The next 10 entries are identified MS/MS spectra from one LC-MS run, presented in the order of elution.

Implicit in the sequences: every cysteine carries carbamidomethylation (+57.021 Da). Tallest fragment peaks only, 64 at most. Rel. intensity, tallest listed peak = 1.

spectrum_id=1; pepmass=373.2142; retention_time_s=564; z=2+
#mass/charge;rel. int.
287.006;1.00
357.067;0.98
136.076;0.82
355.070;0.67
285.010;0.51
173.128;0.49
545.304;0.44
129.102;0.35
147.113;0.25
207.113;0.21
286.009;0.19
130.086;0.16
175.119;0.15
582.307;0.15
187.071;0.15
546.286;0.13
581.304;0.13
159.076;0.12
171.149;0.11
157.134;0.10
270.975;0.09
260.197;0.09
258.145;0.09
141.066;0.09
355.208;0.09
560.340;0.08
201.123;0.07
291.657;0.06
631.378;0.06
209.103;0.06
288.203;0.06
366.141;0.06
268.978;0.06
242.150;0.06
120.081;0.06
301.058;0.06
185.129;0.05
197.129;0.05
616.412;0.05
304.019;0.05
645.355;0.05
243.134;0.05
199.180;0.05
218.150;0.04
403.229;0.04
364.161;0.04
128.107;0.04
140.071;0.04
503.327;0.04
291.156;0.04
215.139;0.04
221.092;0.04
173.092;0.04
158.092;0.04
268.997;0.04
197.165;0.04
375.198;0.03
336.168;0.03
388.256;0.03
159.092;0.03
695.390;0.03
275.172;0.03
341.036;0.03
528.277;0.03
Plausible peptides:
1) TVGLAER, 0.90
Cleavages seen: 4 of 6
Species: Homo sapiens
Residues the ladder does not order: T1-V2, A5-E6
What each peak is: 175.12: y1, 375.20: y3, 545.30: y5, 201.12: b2, 258.15: b3, 158.09: y1-NH3, 528.28: y5-NH3, 173.13: a2

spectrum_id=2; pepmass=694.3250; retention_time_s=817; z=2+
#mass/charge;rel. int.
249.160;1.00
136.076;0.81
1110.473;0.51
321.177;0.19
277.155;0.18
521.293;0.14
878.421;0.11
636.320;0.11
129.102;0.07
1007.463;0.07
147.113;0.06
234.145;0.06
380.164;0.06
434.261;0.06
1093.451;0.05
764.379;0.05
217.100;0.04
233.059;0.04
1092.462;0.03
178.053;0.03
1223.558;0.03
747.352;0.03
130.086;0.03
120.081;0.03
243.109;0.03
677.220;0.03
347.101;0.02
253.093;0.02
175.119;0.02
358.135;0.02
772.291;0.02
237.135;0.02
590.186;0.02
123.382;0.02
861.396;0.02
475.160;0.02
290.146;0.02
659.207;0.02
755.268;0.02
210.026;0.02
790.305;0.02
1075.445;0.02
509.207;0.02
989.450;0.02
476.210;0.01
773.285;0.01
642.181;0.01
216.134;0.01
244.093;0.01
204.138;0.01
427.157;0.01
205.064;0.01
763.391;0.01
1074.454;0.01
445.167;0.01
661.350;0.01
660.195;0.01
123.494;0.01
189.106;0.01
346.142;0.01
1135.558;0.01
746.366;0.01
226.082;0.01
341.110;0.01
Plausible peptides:
1) HDKEDFPASWR, 0.90
Cleavages seen: 5 of 10
Species: Homo sapiens
Residues the ladder does not order: H1-D2, F6-W10
What each peak is: 175.12: y1, 763.39: y6, 878.42: y7, 1007.46: y8, 1135.56: y9, 253.09: b2, 746.37: y6-NH3, 861.40: y7-NH3, 989.45: y8-H2O, 120.08: imm F

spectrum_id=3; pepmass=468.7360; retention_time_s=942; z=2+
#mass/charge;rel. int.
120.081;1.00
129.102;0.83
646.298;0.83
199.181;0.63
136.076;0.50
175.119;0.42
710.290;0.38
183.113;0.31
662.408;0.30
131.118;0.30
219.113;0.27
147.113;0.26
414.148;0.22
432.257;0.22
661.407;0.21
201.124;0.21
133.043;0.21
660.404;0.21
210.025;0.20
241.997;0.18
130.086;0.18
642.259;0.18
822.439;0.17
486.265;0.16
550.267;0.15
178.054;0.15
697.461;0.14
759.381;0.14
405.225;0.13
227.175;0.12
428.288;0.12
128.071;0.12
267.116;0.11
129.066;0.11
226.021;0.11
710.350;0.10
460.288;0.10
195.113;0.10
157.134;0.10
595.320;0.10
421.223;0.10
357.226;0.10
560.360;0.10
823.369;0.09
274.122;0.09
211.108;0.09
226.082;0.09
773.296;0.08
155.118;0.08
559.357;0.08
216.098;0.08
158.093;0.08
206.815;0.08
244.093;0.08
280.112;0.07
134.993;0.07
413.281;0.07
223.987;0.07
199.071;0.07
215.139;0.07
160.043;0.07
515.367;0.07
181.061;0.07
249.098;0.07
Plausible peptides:
1) LLCEVM(ox)R, 0.99
Cleavages seen: 5 of 6
Species: Homo sapiens
Residues the ladder does not order: V5-M6
What each peak is: 175.12: y1, 421.22: y3, 550.27: y4, 710.29: y5, 823.37: y6, 227.18: b2, 158.09: y1-NH3, 357.23: y3-CH4SO, 486.27: y4-CH4SO, 646.30: y5-CH4SO, 759.38: y6-CH4SO, 199.18: a2, 133.04: imm C(cam)

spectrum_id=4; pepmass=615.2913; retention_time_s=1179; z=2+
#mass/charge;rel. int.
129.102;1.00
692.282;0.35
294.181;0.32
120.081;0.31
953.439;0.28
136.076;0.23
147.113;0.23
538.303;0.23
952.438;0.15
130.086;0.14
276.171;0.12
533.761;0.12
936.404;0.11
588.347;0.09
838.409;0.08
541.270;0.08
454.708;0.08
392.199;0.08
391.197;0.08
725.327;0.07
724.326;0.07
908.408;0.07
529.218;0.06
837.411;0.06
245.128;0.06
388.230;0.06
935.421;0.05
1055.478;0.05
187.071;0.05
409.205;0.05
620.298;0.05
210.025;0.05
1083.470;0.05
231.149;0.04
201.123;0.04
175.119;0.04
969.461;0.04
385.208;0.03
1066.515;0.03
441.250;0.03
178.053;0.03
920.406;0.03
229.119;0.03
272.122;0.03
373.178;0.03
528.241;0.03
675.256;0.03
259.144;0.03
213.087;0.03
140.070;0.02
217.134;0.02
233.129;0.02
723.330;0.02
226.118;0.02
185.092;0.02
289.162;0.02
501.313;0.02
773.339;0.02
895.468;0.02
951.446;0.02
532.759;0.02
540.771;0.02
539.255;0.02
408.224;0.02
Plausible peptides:
1) YPCRDPFFK, 0.99
Cleavages seen: 6 of 8
Species: Homo sapiens
Residues the ladder does not order: C3-D5
What each peak is: 147.11: y1, 294.18: y2, 441.25: y3, 538.30: y4, 969.46: y7, 1066.52: y8, 533.76: y8(2+), 692.28: b5, 936.40: b7, 1083.47: b8, 129.10: y1-H2O, 130.09: y1-NH3, 276.17: y2-H2O, 951.45: y7-H2O, 952.44: y7-NH3, 675.26: b5-NH3, 233.13: a2, 908.41: a7, 1055.48: a8, 185.09: int. DP-CO, 213.09: int. DP, 217.13: int. PF-CO, 245.13: int. PF, 392.20: int. PFF, 529.22: int. PCRD, 773.34: int. PCRDPF, 120.08: imm F, 136.08: imm Y

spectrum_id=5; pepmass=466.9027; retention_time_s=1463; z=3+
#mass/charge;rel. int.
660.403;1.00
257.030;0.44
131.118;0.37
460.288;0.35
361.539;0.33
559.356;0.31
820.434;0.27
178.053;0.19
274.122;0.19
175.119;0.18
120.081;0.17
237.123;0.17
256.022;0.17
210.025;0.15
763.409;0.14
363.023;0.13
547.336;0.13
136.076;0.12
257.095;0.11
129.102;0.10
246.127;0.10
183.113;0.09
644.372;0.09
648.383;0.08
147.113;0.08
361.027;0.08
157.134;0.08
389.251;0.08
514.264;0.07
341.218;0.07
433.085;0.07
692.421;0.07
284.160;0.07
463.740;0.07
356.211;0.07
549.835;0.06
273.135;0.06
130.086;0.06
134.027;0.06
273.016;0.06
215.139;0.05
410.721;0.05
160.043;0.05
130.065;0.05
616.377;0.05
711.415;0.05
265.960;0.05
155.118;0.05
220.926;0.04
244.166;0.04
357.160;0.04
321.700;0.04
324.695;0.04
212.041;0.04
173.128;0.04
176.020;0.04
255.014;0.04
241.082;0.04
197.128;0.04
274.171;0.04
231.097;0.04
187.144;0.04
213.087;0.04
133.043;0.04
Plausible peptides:
1) EEITYDTPFKR, 0.90
Cleavages seen: 6 of 10
Species: Homo sapiens
Residues the ladder does not order: E1-I3, P8-K10
What each peak is: 175.12: y1, 547.34: y4, 274.17: y4(2+), 648.38: y5, 324.70: y5(2+), 763.41: y6, 463.74: y7(2+), 514.26: y8(2+), 241.08: b2-H2O, 231.10: a2, 120.08: imm F, 136.08: imm Y
Probable second peptide in the scan: LCTVATLR/2 at m/z 467.26, with 274.12: b2, 389.25: y3, 460.29: y4, 559.36: y5, 660.40: y6, 820.43: y7

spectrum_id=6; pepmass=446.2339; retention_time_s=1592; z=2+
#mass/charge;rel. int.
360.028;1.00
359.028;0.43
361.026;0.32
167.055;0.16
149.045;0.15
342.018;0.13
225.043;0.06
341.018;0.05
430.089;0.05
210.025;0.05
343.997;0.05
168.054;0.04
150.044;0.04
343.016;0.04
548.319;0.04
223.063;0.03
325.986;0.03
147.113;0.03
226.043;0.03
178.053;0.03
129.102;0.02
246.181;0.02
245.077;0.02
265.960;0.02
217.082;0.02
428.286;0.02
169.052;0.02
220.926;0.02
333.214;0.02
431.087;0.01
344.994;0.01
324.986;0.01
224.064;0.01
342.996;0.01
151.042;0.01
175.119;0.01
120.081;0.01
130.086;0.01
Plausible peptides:
1) DEVPYLR, 0.90
Cleavages seen: 3 of 6
Species: Homo sapiens
Residues the ladder does not order: D1-E2, P4-L6
What each peak is: 175.12: y1, 548.32: y4, 245.08: b2, 217.08: a2

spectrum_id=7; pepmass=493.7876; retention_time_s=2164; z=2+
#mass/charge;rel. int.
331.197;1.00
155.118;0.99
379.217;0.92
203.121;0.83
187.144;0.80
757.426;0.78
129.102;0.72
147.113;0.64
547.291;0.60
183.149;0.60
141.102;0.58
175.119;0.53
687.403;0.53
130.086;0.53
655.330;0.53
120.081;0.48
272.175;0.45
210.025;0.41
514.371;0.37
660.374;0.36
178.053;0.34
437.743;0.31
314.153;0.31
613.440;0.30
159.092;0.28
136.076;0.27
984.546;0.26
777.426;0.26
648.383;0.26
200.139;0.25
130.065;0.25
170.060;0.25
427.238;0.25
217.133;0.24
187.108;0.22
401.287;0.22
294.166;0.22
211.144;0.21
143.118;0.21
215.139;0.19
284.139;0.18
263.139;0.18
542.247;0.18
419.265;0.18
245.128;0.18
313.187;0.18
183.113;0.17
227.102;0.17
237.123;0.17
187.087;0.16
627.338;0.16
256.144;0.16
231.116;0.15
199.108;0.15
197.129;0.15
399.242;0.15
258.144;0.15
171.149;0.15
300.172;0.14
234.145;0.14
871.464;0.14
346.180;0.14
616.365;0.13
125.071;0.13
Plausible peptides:
1) LWAVELQK, 0.90
Cleavages seen: 3 of 7
Species: Homo sapiens
Residues the ladder does not order: L1-W2, V4-Q7
What each peak is: 147.11: y1, 616.37: y5, 687.40: y6, 300.17: b2, 129.10: y1-H2O, 130.09: y1-NH3, 258.14: y2-NH3, 272.18: a2, 159.09: imm W

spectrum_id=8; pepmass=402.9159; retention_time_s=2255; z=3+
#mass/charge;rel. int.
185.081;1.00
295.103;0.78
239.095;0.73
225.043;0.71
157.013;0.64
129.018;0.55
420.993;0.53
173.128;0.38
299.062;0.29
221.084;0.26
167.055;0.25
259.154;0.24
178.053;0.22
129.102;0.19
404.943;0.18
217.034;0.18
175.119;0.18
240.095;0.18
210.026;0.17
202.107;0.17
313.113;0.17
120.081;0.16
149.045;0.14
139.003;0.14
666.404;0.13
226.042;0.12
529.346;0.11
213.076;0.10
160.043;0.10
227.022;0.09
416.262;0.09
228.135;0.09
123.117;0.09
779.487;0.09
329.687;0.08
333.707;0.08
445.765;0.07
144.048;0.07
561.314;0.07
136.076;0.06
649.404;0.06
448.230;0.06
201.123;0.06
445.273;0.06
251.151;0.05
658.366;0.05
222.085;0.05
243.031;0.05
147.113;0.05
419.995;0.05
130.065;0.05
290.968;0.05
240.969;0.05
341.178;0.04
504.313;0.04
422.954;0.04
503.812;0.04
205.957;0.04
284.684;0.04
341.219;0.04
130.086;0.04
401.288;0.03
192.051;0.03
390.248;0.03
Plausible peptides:
1) SLVQLHLAGLR, 0.90
Cleavages seen: 6 of 10
Species: Homo sapiens
Residues the ladder does not order: S1-L2, V3-Q4, A8-L10
What each peak is: 175.12: y1, 416.26: y4, 529.35: y5, 666.40: y6, 333.71: y6(2+), 779.49: y7, 390.25: y7(2+), 503.81: y9(2+), 201.12: b2, 445.77: y8-NH3(2+), 173.13: a2, 504.31: y9(2+)+i

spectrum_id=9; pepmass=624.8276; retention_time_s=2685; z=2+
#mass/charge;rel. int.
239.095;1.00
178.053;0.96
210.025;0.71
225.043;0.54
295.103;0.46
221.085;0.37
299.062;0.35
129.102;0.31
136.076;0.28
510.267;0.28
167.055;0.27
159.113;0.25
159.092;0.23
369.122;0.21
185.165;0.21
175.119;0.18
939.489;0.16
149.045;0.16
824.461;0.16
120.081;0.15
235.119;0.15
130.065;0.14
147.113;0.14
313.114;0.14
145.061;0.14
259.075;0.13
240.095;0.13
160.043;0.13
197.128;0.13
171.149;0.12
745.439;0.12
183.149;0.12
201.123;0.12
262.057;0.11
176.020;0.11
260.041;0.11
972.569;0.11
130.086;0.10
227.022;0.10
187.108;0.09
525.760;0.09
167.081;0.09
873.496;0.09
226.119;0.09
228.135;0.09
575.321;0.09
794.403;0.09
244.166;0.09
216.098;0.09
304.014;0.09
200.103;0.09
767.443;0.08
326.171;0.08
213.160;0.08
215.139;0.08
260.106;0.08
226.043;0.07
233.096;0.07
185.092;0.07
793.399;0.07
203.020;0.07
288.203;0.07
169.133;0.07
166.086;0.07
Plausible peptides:
1) EM(ox)VQNLMVLR, 0.90
Cleavages seen: 5 of 9
Species: Homo sapiens
Residues the ladder does not order: E1-M2, N5-V8
What each peak is: 175.12: y1, 288.20: y2, 745.44: y6, 873.50: y7, 972.57: y8, 259.08: b2-H2O

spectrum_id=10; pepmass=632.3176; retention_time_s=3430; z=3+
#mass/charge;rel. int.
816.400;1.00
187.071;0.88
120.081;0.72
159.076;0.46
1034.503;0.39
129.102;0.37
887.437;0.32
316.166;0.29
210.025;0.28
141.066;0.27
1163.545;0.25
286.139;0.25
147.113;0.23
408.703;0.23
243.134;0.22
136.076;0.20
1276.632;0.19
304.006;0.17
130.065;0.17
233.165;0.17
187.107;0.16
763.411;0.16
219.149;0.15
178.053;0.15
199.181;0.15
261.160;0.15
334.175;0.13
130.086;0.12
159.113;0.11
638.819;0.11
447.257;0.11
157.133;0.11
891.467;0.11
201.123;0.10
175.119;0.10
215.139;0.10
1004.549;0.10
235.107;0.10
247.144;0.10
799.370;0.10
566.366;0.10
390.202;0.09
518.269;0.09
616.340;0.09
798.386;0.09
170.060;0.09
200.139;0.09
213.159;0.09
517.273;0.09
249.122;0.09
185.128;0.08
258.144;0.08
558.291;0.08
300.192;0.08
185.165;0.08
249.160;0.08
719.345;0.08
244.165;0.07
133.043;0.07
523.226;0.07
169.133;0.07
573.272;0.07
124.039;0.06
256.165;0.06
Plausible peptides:
1) GEVFSVLEFAPSNHSFK, 0.99
Cleavages seen: 10 of 16
Species: Homo sapiens
Residues the ladder does not order: G1-E2, F4-V6, S12-N13, H14-F16
What each peak is: 147.11: y1, 518.27: y4, 719.35: y6, 816.40: y7, 408.70: y7(2+), 887.44: y8, 1034.50: y9, 1163.55: y10, 1276.63: y11, 638.82: y11(2+), 187.07: b2, 286.14: b3, 129.10: y1-H2O, 130.09: y1-NH3, 798.39: y7-H2O, 799.37: y7-NH3, 573.27: y10-H2O(2+), 159.08: a2, 258.14: a3, 159.11: int. SV-CO, 185.17: int. VL-CO, 187.11: int. SV, 213.16: int. VL, 215.14: int. LE-CO, 219.15: int. VF-CO, 235.11: int. FS, 243.13: int. LE, 247.14: int. VF, 300.19: int. SVL, 316.17: int. FAP, 334.18: int. VFS, 390.20: int. LEF, 447.26: int. FSVL, 523.23: int. PSNHS, 120.08: imm F

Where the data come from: Derived from Homo sapiens. The sample: material: oocyte (single cell); time: germinal vesicle stage; treatment: none (immature). The proteins had been digested by trypsin. For these measurements the instrument was Q Exactive HF and fragmentation was done by HCD.